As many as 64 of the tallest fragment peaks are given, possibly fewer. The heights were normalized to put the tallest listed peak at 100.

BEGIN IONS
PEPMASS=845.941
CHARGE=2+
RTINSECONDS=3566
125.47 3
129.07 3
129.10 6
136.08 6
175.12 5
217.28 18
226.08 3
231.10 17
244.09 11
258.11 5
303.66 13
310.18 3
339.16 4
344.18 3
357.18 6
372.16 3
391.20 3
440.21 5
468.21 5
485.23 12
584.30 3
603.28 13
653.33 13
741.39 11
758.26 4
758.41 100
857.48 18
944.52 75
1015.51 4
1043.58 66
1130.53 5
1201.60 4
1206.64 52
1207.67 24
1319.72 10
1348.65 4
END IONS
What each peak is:
ion	m/z
y1	175.12
y7	758.41
y8	857.48
y9	944.52
y10	1043.58
y11	1206.64
y12	1319.72
b2	129.07
b3	258.11
b4	372.16
b5	485.23
y7-NH3	741.39
b5-NH3	468.21
internal EN-H2O	226.08
internal EN	244.09
internal ENL-H2O	339.16
internal ENL	357.18
internal NLY	391.20
Y immonium	136.08
Proposed peptide: GAENLYVSVPQGTTVR (confident)
Mods: none
Chemical formula: C73H119N21O25
Calculated monoisotopic mass: 1689.8686 Da
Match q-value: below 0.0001
Order taken from the database: G1-A2, P10-V15

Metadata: This one is from Streptococcus mutans serotype C. Sample conditions: material: cytoplasmic membrane; medium: Terleckyj defined medium; genotype: wild type. The protease here was trypsin. The instrument in this experiment was Q Exactive HF.